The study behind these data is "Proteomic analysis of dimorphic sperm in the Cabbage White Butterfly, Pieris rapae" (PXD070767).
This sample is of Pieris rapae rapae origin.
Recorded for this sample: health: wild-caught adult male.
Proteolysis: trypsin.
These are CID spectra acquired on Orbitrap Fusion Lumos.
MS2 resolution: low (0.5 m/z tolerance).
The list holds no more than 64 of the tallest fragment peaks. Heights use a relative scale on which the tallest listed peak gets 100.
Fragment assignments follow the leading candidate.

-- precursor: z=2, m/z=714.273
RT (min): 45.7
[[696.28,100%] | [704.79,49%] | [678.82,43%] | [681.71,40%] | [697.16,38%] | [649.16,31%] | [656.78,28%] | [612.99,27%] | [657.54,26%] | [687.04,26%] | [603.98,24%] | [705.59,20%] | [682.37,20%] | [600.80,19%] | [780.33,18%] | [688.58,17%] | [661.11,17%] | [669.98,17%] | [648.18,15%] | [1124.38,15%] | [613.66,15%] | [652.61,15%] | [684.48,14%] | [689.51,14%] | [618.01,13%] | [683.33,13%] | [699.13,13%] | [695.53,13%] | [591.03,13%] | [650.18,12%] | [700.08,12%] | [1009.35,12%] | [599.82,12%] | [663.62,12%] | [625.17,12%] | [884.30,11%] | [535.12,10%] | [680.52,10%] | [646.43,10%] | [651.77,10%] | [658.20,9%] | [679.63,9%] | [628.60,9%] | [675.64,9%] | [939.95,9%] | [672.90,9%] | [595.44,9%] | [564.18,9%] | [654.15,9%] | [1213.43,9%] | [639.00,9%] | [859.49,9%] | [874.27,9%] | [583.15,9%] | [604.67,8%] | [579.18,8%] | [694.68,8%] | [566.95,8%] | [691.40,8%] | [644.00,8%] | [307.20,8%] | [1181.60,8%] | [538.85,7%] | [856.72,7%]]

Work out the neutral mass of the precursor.
1426.531 Da, calculated as (m/z − 1.00728) × 2.

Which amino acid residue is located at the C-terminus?
Lysine, i.e. K.

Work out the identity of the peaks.
mz,ion
307.20,y2
535.12,y4
649.16,y5
780.33,y6
1009.35,y8
1124.38,y9
656.78,y11²⁺
648.18,b6
704.79,p-H2O²⁺
650.18,y5 13C

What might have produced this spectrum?
#1 DSTDDNMNDLC[+57.0215]K | near certain, 99%

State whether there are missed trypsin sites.
No missed sites.

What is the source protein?
Peptidase S1 domain-containing protein (PIBRA_LOCUS12788, A0A9P0TY50, Pieris brassicae), residues 148 to 159.